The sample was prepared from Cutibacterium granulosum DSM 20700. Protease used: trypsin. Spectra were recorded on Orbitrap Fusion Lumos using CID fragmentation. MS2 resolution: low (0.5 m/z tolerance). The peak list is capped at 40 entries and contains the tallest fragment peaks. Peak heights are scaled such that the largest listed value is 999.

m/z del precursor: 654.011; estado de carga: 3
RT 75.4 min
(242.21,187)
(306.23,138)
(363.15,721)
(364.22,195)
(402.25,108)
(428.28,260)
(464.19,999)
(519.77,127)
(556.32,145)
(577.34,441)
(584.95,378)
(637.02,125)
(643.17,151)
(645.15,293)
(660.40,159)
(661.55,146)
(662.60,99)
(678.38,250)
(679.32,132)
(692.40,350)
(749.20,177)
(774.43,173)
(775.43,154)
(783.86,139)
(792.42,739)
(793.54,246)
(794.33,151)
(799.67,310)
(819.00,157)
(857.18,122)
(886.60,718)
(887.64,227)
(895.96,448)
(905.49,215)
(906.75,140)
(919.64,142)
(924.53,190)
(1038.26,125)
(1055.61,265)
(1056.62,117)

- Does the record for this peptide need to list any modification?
  No modifications to list.

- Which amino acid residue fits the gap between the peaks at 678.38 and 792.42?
  The spacing comes out at 114.04. That corresponds to asparagine (N), residue mass 114.04.

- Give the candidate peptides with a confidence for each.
  AVADAGADGLTLINTLTGMR
Chance of being right: 99%

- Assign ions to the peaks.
  b3+ at 242.21; y2+ at 306.23; y3+ at 363.15; y3+ 13C at 364.22; b5+ at 428.28; y4+ at 464.19; b7+ at 556.32; y5+ at 577.34; b13++ at 584.95; y6-H2O+ at 660.40; y6+ at 678.38; y6+ 13C at 679.32; b15++ at 692.40; b16++ at 749.20; y7-H2O+ at 774.43; y7+ at 792.42; y7+ 13C at 793.54; b17++ at 799.67; b18-H2O++ at 819.00; y18-H2O++ at 886.60; y18++ at 895.96; y8+ at 905.49; b12+ at 1055.61; b12+ 13C at 1056.62

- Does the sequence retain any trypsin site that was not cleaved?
  Zero.

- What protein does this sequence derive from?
  Dihydroorotate dehydrogenase (pyrD, U1GJR2), residues 182 to 201.

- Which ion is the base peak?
  m/z 464.19 = y4+; the last 4 residues (TGMR), charge 1+.

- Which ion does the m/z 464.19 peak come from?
  The signal at m/z 464.19 is annotated y4+: the last 4 residues (TGMR), charge 1+.